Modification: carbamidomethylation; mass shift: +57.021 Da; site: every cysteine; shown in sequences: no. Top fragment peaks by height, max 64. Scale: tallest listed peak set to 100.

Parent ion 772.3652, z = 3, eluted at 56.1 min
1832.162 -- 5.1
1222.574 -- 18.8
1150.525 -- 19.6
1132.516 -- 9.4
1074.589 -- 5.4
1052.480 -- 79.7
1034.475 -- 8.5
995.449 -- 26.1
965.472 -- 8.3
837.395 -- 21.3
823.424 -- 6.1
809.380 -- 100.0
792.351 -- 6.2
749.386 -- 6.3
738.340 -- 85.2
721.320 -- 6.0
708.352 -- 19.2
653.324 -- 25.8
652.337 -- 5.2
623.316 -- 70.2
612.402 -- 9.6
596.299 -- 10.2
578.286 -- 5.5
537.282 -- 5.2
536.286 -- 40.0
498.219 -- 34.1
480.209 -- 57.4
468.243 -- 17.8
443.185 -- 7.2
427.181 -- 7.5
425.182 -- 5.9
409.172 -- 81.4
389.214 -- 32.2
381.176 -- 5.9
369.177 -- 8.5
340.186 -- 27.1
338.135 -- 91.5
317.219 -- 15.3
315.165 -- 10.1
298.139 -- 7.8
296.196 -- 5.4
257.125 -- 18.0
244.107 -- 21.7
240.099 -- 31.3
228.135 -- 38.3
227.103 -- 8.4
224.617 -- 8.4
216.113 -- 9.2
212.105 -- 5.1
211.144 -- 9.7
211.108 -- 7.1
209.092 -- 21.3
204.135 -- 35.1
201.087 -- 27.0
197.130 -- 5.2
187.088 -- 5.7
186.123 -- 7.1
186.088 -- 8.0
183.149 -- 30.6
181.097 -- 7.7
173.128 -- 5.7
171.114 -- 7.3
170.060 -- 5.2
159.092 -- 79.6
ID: EPEAAPIEQQGLGWAN[Deamidated]SFGQGK
Confidence in the match: 0.99
Other possibilities: none
Mods: deamidation on N16 | Chemical formula: C102H151N27O35 | Calculated monoisotopic mass: 2314.0866 Da | Error: -5.5 ppm | Matched intensity: 89% | Bonds covered: 16 of 21 | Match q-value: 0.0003 | Protein match: Catalase-peroxidase (katG, A0A8S8ZXI8) | Neutral mass: 2314.074 Da | Residues the ladder does not order: E1-P2, E3-A4, P6-I7, G19-Q20, G21-K22
Peaks accounted for: 204.135 y2, 389.214 y4, 536.286 y5, 623.316 y6, 738.340 y7, 809.380 y8, 995.449 y9, 1052.480 y10, 1222.574 y12, 227.103 b2, 427.181 b4, 498.219 b5, 708.352 b7, 837.395 b8, 965.472 b9, 1150.525 b11, 186.123 y2-H2O, 315.165 y3-NH3, 721.320 y7-NH3, 792.351 y8-NH3, 1034.475 y10-H2O, 209.092 b2-H2O, 338.135 b3-H2O, 409.172 b4-H2O, 480.209 b5-H2O, 1132.516 b11-H2O, 171.114 GL internal, 183.149 PI-CO internal, 186.088 QG internal, 201.087 EA internal, 211.144 PI internal, 216.113 GW-CO internal, 228.135 GLG internal, 244.107 GW internal, 257.125 QQ internal, 298.139 PEA internal, 340.186 PIE internal, 369.177 PEAA internal, 443.185 EQQG internal, 468.243 PIEQ internal, 596.299 PIEQQ internal, 653.324 PIEQQG internal, 159.092 imm(W)

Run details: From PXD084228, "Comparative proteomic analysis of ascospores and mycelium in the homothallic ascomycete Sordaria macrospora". The specimen is from Sordaria macrospora. Recorded for this sample: genotype: wild type; medium: SWG medium. The peptides result from digestion with trypsin. Mass spectrometer Q Exactive HF, fragmentation HCD.